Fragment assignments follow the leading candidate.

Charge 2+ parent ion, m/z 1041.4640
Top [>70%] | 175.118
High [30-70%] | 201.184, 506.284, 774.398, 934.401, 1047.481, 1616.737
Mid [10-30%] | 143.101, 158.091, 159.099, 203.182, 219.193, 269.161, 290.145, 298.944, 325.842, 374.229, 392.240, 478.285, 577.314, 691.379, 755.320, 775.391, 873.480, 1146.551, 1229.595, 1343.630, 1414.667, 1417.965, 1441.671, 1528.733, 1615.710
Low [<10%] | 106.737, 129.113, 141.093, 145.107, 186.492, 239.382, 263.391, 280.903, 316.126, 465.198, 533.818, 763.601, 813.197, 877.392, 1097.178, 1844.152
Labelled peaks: y1 +R = 175.12, y2 +D = 290.15, y7 = 755.32, b1 +[iTRAQ8plex]-S = 392.24, b2 +N = 506.28, b3 +A = 577.31, b4 +N = 691.38, b12 = 1441.67, y1-NH3 = 158.09, y10-CH4SO = 934.40, y11-CH4SO = 1047.48, y12-CH4SO = 1146.55, b5-H3PO4 = 774.40, b6-H3PO4 = 873.48, a2 = 478.29, immonium R = 129.11
Suggested sequence: [iTRAQ8plex]-SNANT[Phospho]VIGGEGGGFM[Oxidation]DR
Conf.: 99%
Modified residues: an iTRAQ 8-plex tag on the N-terminus, phosphorylation on T5 and oxidation on M15
Calculated monoisotopic mass: 2080.9192 Da
Share of listed intensity explained: 52%
Source protein: Uncharacterized protein (PTTT1_LOCUS37578, A0A8J9SBM9)
Position in protein: 245-261
Organism: Phaeodactylum tricornutum
Order not shown by the fragments: T5-E10, G13-M15

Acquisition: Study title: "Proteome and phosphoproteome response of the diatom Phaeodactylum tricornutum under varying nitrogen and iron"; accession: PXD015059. Derived from Phaeodactylum tricornutum. The diatom Phaeodactylum tricornutum was grown under varying iron levels over a diel cycle, or under short-term nitrogen changes with different nitrogen sources. The proteome and phosphoproteome were profiled with iTRAQ labelling to find phosphorylation changes tied to nutrient status. Recorded for this sample: material: cells. The protein sample was treated with trypsin for digestion. The experiment used LTQ Orbitrap Velos as its mass spectrometer.